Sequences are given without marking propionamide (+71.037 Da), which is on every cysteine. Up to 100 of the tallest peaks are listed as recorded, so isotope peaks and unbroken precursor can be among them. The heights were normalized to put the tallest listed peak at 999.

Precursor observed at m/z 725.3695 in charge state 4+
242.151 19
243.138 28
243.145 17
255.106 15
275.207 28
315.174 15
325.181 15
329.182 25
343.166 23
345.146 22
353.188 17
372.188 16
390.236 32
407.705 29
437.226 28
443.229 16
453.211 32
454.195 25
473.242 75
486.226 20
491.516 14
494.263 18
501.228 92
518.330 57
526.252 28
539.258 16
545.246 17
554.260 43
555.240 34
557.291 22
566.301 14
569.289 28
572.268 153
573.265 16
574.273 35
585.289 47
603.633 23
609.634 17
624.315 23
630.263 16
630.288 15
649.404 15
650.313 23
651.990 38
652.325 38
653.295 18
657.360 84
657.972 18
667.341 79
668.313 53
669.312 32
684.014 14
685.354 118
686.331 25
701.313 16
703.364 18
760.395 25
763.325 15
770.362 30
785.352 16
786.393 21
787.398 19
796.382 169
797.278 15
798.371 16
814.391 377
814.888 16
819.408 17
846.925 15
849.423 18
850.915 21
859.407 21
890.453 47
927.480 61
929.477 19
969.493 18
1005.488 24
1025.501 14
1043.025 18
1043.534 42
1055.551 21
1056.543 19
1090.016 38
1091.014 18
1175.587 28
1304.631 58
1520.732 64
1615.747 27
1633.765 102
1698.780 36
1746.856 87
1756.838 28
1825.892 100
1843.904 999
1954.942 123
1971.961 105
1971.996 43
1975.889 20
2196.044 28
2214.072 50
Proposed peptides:
1) TQDGVALEIQPLNSQEGIDNEEKDKK, probability 0.99
Modifications: none | Molecular formula: C121H200N34O48 | Theoretical neutral mass: 2897.4254 Da | Bond coverage: 16 of 25 | Source protein: Plasma membrane calcium-transporting ATPase 4 (ATP2B4, P23634) | Position in protein: 315-340 | Protein's organism: Homo sapiens | Observed mass: 2897.449 Da
Ion assignments: 242.151 = internal-IQ; 275.207 = y2; 345.146 = b3; 390.236 = y3; 437.226 = y7-NH3^2; 501.228 = b5; 518.330 = y4; 554.260 = b6-H2O; 555.240 = b6-NH3; 572.268 = b6; 657.360 = a7; 667.341 = b7-H2O; 668.313 = b7-NH3; 669.312 = b7-NH3 isotope; 685.354 = b7; 796.382 = b8-H2O; 814.391 = b8; 890.453 = y7; 927.480 = b9; 1005.488 = y8; 1043.025 = y18^2; 1043.534 = y18^2 isotope; 1055.551 = b10; 1175.587 = y10; 1304.631 = y11; 1615.747 = y14-H2O; 1633.765 = y14; 1746.856 = y15; 1825.892 = y16-H2O; 1843.904 = y16; 1954.942 = y17-NH3; 1971.961 = y17; 2196.044 = y19-H2O; 2214.072 = y19

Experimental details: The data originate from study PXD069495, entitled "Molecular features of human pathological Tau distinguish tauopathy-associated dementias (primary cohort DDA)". The biological source of the sample is Homo sapiens. Sample conditions: material: cerebral cortex; clinical group: Alzheimer disease; extract: sarkosyl-insoluble fraction. For digestion, trypsin was used. The spectra were recorded on timsTOF Pro.